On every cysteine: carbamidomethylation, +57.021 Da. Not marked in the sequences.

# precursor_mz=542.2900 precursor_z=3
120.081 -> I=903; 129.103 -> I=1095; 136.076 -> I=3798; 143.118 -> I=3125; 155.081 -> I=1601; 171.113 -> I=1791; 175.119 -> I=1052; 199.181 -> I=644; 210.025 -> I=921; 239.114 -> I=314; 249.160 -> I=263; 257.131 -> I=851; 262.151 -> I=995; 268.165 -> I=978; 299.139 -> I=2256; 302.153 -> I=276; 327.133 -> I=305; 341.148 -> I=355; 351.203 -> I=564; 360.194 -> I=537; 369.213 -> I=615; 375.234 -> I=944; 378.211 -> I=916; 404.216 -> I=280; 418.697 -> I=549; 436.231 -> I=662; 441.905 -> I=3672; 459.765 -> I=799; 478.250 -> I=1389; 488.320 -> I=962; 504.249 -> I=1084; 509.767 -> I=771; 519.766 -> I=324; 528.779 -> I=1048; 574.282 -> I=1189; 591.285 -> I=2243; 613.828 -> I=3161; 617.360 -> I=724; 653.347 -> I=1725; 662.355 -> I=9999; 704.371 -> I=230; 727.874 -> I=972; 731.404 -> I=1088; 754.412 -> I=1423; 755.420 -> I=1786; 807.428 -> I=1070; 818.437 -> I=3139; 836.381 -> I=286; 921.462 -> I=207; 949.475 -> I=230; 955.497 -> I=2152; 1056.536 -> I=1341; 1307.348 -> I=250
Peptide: GLMPGLTHSNELISR (0.99)
PTMs: none
Elemental formula: C69H117N21O22S
Calculated mass: 1623.8403 Da
Error: +4.9 ppm
Intensity explained: 64%
Backbone bonds with an ion: 12 of 14
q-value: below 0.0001
Observed mass: 1623.848 Da
Order not fixed by the main ion series: G1-L2, G5-L6
Fragment matches:
143.12,a(2)
155.08,int(PG)
171.11,b(2)
175.12,y(1)
239.11,int(TH)
262.15,y(2)
268.17,int(PGL)
302.15,b(3)
369.21,int(PGLT)
375.23,y(3)
404.22,b(8)++
441.91,y(12)+++
478.25,y(8)++
488.32,y(4)
519.77,y(9)-H2O++
528.78,y(9)++
613.83,y(11)++
617.36,y(5)
653.35,y(12)-H2O++
662.36,y(12)++
727.87,y(13)++
731.40,y(6)
807.43,b(8)
818.44,y(7)
955.50,y(8)
1056.54,y(9)

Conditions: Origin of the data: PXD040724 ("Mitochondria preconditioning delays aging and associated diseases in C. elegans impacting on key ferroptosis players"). The specimen is from Caenorhabditis elegans. Conditions of this sample: material: whole worms; extract: tryptic digest of worm lysate. Proteolysis was carried out with trypsin. Tandem mass spectra were obtained on Q Exactive.